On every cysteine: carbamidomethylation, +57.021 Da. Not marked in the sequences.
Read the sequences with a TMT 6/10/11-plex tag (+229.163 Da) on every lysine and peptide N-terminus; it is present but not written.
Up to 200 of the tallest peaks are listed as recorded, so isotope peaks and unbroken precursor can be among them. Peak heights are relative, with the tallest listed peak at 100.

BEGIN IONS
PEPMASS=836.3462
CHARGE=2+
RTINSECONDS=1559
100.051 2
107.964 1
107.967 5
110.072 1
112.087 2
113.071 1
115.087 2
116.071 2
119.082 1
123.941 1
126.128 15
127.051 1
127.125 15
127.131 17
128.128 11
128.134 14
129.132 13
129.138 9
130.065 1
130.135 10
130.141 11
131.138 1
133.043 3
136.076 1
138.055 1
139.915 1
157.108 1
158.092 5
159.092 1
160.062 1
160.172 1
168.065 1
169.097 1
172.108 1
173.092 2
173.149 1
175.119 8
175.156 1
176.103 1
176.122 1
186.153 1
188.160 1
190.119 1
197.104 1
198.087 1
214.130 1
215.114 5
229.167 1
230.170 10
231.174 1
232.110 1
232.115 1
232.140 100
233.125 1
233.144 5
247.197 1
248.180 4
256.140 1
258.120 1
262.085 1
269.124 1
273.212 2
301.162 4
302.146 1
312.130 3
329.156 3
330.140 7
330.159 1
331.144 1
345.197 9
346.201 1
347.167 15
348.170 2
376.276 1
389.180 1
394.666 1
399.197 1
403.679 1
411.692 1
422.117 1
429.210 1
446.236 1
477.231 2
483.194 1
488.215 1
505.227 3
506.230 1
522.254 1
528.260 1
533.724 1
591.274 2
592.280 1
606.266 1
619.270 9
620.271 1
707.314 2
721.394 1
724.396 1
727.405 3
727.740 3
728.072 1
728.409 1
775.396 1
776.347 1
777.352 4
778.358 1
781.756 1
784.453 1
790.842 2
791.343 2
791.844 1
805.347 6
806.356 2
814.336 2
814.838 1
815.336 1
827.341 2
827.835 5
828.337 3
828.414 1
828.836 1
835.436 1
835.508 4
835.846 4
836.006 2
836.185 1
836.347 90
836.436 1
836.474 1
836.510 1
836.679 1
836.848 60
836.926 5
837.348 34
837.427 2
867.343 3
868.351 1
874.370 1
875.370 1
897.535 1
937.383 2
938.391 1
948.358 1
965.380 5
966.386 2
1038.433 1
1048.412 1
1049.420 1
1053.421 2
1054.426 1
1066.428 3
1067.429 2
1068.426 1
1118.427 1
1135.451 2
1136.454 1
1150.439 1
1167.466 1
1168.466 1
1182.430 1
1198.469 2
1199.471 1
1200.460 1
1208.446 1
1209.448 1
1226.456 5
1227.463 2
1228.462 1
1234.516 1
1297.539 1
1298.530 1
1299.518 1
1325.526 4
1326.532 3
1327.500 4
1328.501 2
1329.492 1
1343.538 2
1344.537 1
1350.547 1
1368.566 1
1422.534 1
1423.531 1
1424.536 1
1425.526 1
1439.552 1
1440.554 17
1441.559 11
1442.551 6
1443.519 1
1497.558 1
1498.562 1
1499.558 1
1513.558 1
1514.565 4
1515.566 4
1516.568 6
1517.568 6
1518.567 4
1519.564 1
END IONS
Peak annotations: 175.119 -> y1 | 232.140 -> y2 | 347.167 -> y3 | 446.236 -> y4 | 606.266 -> y5 | 707.314 -> y6 | 867.343 -> y7 | 1053.421 -> y8 | 1167.466 -> y9 | 1327.500 -> y10 | 345.197 -> b1 | 505.227 -> b2 | 619.270 -> b3 | 805.347 -> b4 | 965.380 -> b5 | 1066.428 -> b6 | 1226.456 -> b7 | 1325.526 -> b8 | 1440.554 -> b9 | 157.108 -> y1-H2O | 158.092 -> y1-NH3 | 214.130 -> y2-H2O | 215.114 -> y2-NH3 | 329.156 -> y3-H2O | 330.140 -> y3-NH3 | 429.210 -> y4-NH3 | 1150.439 -> y9-NH3 | 948.358 -> b5-NH3 | 1048.412 -> b6-H2O | 1208.446 -> b7-H2O | 1422.534 -> b9-H2O | 1423.531 -> b9-NH3 | 477.231 -> a2 | 591.274 -> a3 | 777.352 -> a4 | 937.383 -> a5 | 1038.433 -> a6 | 1198.469 -> a7 | 1297.539 -> a8 | 827.341 -> precursor-H2O 2+ | 827.835 -> precursor-NH3 2+ | 836.347 -> precursor 2+ | 262.085 -> int CT | 422.117 -> int CTC | 112.087 -> imm. R-NH3 | 133.043 -> imm. C(cam) | 159.092 -> imm. W | 230.170 -> whole tag | 126.128 -> tag reporter | 127.125 -> tag reporter | 127.131 -> tag reporter | 128.128 -> tag reporter | 128.134 -> tag reporter | 129.132 -> tag reporter | 129.138 -> tag reporter | 130.135 -> tag reporter | 130.141 -> tag reporter | 131.138 -> tag reporter | 176.122 -> y1 13C | 231.174 -> whole tag 13C | 233.144 -> y2 13C | 330.159 -> y3-H2O 13C | 331.144 -> y3-NH3 13C | 346.201 -> b1 13C | 348.170 -> y3 13C | 506.230 -> b2 13C | 592.280 -> a3 13C | 620.271 -> b3 13C | 778.358 -> a4 13C | 806.356 -> b4 13C | 828.337 -> precursor-NH3 2+ 13C | 828.836 -> precursor-NH3 2+ 13C2 | 868.351 -> y7 13C | 938.391 -> a5 13C | 966.386 -> b5 13C | 1049.420 -> b6-H2O 13C | 1054.426 -> y8 13C | 1067.429 -> b6 13C | 1068.426 -> b6 13C2 | 1168.466 -> y9 13C | 1199.471 -> a7 13C | 1209.448 -> b7-H2O 13C | 1227.463 -> b7 13C | 1228.462 -> b7 13C2 | 1326.532 -> b8 13C | 1328.501 -> y10 13C | 1424.536 -> b9-NH3 13C | 1441.559 -> b9 13C | 1442.551 -> b9 13C2
First choice: DCNWCTCVN[Deamidated]GR
Match probability: 99%
PTMs: deamidation on N9 | Elemental formula: C63[13C]4H103N20[15N]O23S3 | Theoretical neutral mass: 1670.6802 Da | Precursor error: -1.4 ppm | Matched intensity: 69% | From protein: Pacifastin (B7SSU2) | Location: 174-184

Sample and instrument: Material from Eriocheir sinensis was analysed. Recorded for this sample: material: androgenic gland. Digest: trypsin. Instrument: Q Exactive HF, HCD.